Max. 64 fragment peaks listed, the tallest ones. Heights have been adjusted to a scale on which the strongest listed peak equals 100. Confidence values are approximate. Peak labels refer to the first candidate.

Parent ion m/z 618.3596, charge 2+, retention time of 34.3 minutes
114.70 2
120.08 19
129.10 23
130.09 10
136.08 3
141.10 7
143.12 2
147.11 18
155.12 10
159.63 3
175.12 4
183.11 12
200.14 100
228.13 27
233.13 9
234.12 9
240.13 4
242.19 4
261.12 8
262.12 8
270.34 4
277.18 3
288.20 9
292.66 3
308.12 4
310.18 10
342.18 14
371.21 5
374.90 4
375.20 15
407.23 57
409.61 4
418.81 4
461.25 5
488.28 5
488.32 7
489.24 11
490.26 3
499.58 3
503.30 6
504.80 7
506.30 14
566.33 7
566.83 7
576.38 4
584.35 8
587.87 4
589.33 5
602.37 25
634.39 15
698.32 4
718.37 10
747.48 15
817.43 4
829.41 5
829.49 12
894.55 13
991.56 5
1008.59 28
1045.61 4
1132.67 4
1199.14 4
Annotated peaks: 120.08 imm F | 129.10 y1-18 | 130.09 y1-17 | 136.08 imm Y | 147.11 y1 | 200.14 a2 | 228.13 b2 | 233.13 internal-PY-28 | 234.12 internal-NF-28 | 242.19 internal-IK | 261.12 internal-PY | 262.12 internal-NF | 310.18 y2 | 342.18 b3 | 375.20 internal-INF | 407.23 y3 | 461.25 a4 | 488.28 y4-18 | 488.32 internal-FIKV | 489.24 b4 | 503.30 internal-NFIK | 504.80 y8^2 | 506.30 y4 | 634.39 y5 | 747.48 y6 | 829.49 b7 | 894.55 y7 | 991.56 y8-17 | 1008.59 y8
Putative peptide: NINFIKVPYK, probability 99%
PTMs: none
Backbone bonds with an ion: 8 of 9
Protein match: DUF4350 domain-containing protein (Fjoh_2230, A5FHQ4)
Taxon: Flavobacterium johnsoniae
Precursor neutral mass: 1234.705 Da
Stretches of unproven order: N1-I2

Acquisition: The sample was prepared from Flavobacterium johnsoniae UW101. The protease here was trypsin. The peptides were measured on Orbitrap Fusion Lumos.